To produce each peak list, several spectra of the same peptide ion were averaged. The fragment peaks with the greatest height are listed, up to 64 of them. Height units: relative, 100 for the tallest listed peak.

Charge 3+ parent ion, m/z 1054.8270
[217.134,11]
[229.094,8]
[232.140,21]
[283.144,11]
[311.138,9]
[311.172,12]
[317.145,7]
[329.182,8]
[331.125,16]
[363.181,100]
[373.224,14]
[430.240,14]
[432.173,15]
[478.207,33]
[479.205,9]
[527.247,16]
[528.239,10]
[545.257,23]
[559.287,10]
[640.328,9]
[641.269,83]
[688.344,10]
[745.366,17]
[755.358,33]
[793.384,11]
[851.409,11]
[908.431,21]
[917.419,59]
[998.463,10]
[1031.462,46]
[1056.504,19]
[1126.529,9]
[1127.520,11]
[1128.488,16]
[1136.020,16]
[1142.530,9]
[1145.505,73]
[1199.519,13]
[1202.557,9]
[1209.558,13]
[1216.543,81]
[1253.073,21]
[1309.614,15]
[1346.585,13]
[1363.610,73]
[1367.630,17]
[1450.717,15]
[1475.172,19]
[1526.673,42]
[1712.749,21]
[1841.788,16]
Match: LTNTDLSFGPFKEWYFANNYIYDMGR (confident)
Modifications: none
Chemical formula: C148H204N34O42S
Cleavages seen: 17 of 25
Organism: Escherichia coli
Residues whose order the peaks leave open: L1-N3, T4-D5, G9-K12, Y20-I21, G25-R26
Peak annotations:
232.14 y2
363.18 y3
478.21 y4
641.27 y5
917.42 y7
1031.46 y8
1145.51 y9
1216.54 y10
1363.61 y11
1526.67 y12
1712.75 y13
1841.79 y14
1136.02 y18++
1209.56 y19++
1253.07 y20++
1309.61 y21++
329.18 b3
545.26 b5
745.37 b7
1450.72 b13
1128.49 y9-NH3
1199.52 y10-NH3
1346.59 y11-NH3
311.17 b3-H2O
527.25 b5-H2O
640.33 b6-H2O
229.09 NN internal
283.14 YF-CO internal
311.14 YF internal
317.15 TNT internal
331.13 NTD internal
373.22 PFK internal
430.24 GPFK internal
432.17 TNTD internal
688.34 PFKEW internal
851.41 PFKEWY internal
479.21 y4 iso1

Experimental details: The sample is from Escherichia coli. Method used for fragmentation: HCD.